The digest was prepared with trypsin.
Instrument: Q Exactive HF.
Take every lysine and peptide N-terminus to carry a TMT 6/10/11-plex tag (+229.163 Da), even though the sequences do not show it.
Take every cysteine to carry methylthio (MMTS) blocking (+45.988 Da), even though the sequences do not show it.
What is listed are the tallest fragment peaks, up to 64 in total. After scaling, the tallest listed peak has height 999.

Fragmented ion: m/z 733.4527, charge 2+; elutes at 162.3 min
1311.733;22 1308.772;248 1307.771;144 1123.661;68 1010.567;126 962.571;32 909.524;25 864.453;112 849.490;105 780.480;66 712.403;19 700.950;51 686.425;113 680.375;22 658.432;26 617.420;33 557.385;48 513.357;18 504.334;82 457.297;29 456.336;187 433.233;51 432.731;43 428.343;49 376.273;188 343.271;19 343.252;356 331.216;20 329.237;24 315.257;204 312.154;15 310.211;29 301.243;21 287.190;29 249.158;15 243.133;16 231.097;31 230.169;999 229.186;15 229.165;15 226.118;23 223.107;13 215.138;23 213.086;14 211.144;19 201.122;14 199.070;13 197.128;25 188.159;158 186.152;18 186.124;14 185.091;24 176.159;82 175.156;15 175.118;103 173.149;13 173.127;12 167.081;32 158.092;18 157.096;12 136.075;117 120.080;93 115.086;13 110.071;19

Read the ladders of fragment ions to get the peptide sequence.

Precursor (2+) at m/z 733.4527: neutral mass 1464.891 Da.

Start at 19.018 (water plus a proton) and follow the y series from the C-terminus:
y1 376.273: +357.255 = K(+229.16)
y2 504.334: +128.061 = Q
y3 617.420: +113.086 = L/I
y4 780.480: +163.060 = Y
y5 909.524: +129.044 = E
y6 1010.567: +101.043 = T
y7 1123.661: +113.094 = L/I
How far from the last y ion to MH+? 342.24 = L/I with the terminal +229.16

The b series goes from the N-terminus, and its starting value is a proton (1.007):
b1 343.252: +342.245 = L/I with the terminal +229.16
b2 456.336: +113.084 = L/I
b3 557.385: +101.049 = T
b4 686.425: +129.040 = E
b5 849.490: +163.065 = Y
b6 962.571: +113.081 = L/I
From the end of the b ladder to the whole peptide (MH+, less water): 485.32 = a mass that would fit K(+229.16) + Q

LITEYIQK is the matched peptide, and its calculated mass is 1464.896 Da. The masses do not tell L from I, so that choice is not read from the ladders.

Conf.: 0.99
Peak assignments: 230.169 (intact tag) | 343.252 (b1) | 315.257 (a1) | 376.273 (y1) | 456.336 (b2) | 1010.567 (y6) | 136.075 (Imm-Y) | 686.425 (b4) | 849.490 (b5) | 504.334 (y2) | 1123.661 (y7) | 780.480 (y4) | 428.343 (a2) | 557.385 (b3) | 617.420 (y3) | 962.571 (b6) | 658.432 (a4) | 909.524 (y5)